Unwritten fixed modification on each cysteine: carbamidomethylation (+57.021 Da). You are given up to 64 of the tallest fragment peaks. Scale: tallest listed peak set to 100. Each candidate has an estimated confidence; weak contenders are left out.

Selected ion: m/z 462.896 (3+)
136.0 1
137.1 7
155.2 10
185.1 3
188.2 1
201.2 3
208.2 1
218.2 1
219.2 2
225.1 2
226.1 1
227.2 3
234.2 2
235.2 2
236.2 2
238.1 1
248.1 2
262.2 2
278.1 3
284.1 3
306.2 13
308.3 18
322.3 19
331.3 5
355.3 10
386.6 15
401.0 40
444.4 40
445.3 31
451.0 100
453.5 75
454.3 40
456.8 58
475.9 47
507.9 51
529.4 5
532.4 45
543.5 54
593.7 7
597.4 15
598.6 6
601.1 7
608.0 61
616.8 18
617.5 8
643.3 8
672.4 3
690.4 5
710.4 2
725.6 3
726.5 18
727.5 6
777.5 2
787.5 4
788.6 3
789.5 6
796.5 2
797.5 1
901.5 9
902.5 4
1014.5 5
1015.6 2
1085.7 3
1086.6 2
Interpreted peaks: y1-H2O = 137.1 | y1 = 155.2 | y2 = 284.1 | b3-H2O = 306.2 | b6-H2O++ = 322.3 | b6++ = 331.3 | y3 = 355.3 | b7-H2O++ = 386.6 | y10+++ = 401.0 | precursor-H2O+++ = 456.8 | y8++ = 475.9 | b9-H2O++ = 507.9 | y9++ = 532.4 | b10-H2O++ = 543.5 | y5 = 597.4 | y5 M+1 = 598.6 | y10++ = 601.1 | b11-H2O++ = 608.0 | b11++ = 616.8 | b6-H2O = 643.3 | y6 = 726.5 | y6 M+1 = 727.5 | b8-H2O = 901.5 | b8-H2O M+1 = 902.5 | b9-H2O = 1014.5 | b9-H2O M+1 = 1015.6
Possible peptides:
1. EGHLSHEEIAEK[+8.0142]: 0.99
Modifications: a heavy SILAC label on K12
Chemical formula: C52[13C]6H91N15[15N]2O22
Monoisotopic mass: 1385.6667 Da
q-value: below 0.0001
Observed mass: 1385.666 Da
Residues the ladder does not order: E1-G2, S5-H6, E8-I9

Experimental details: The sample originates from Staphylococcus aureus subsp. aureus str. Newman. Experimental condition: strain: Newman; material: cells; medium: chemically defined medium without methionine; treatment: methionine addition after methionine deprivation; dose: 10 mM methionine. The proteins had been digested by trypsin. Fragments were measured at unit resolution, so match them within 0.5 m/z.